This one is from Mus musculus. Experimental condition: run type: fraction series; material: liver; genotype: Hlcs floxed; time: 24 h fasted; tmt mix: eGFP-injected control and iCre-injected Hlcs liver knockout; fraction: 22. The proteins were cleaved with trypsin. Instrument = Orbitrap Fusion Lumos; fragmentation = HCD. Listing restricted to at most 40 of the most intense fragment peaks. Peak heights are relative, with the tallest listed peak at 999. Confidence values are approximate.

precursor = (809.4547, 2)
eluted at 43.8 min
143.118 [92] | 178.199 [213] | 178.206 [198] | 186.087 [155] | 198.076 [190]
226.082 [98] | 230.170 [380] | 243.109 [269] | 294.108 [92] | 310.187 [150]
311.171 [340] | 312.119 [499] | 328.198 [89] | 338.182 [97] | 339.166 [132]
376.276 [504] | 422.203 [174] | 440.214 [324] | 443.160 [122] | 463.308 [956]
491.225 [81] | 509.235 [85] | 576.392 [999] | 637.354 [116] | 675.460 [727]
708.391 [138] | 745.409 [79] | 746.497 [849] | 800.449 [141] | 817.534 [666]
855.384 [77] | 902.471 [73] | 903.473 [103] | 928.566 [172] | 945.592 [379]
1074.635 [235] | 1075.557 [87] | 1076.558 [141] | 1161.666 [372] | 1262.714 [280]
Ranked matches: {"QGGITSEQAAVISK[TMT6plex]": "high, 99%"}
Mods: a TMT 6/10/11-plex tag on K14
Calculated monoisotopic mass: 1616.8936 Da
Share of listed intensity explained: 72%
Cleavages seen: 12 of 13
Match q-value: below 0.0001
Observed mass: 1616.895 Da
Order not fixed by the main ion series: Q1-G2
Fragment annotation: {"b2": 186.087, "b3-NH3": 226.082, "intact tag": 230.170, "b3": 243.109, "b4-H2O": 338.182, "b4-NH3": 339.166, "y1": 376.276, "b5-NH3": 440.214, "y2": 463.308, "y3": 576.392, "y4": 675.460, "y5": 746.497, "parent-H2O^2": 800.449, "y6": 817.534, "b9-NH3": 855.384, "y7-NH3": 928.566, "y7": 945.592, "y8": 1074.635, "y9": 1161.666, "y10": 1262.714}